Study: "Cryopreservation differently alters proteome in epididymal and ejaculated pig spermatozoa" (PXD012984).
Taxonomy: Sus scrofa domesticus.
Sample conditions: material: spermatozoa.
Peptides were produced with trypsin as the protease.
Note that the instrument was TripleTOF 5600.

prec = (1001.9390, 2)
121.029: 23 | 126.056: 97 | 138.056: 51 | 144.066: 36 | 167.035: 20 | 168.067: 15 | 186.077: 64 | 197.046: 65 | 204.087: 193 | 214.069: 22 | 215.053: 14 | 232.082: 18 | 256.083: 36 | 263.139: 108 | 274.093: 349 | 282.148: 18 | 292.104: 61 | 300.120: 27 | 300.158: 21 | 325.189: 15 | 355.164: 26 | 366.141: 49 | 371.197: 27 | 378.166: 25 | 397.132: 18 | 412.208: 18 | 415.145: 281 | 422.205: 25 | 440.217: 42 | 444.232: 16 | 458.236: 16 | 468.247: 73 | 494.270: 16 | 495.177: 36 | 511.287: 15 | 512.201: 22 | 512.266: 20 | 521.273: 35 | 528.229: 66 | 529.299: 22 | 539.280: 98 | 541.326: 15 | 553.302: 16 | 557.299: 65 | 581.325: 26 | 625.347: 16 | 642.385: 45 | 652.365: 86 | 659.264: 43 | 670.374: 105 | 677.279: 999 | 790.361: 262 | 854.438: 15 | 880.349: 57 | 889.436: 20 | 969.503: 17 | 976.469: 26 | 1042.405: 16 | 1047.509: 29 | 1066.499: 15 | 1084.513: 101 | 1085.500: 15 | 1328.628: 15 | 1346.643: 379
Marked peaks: y2 = 263.139, y3 = 378.166, y6 = 677.279, y7 = 790.361, y8 = 889.436, y9 = 976.469, y10 = 1047.509, b3 = 300.158, b4 = 371.197, b6 = 557.299, b7 = 670.374, b10 = 969.503, b11 = 1084.513, y6-H2O = 659.264, b3-H2O = 282.148, b5-H2O = 440.217, b6-H2O = 539.280, b7-H2O = 652.365, b11-H2O = 1066.499, a6 = 529.299, a7 = 642.385, HexNAc fragment oxonium = 138.056, HexNAc fragment oxonium = 144.066, HexNAc-2H2O oxonium = 168.067, HexNAc-H2O oxonium = 186.077, HexNAc oxonium = 204.087, NeuAc-H2O oxonium = 274.093, NeuAc oxonium = 292.104, HexHexNAc oxonium = 366.141, Y0 = 1346.643, int(PSD) = 300.120, int(PSDDP) = 512.201
Likeliest peptide: EGLASVLPSDDPF with O-linked sugar of composition HexNAc1Hex1NeuAc1 (+656.228 Da) (unlocalised) (0.90)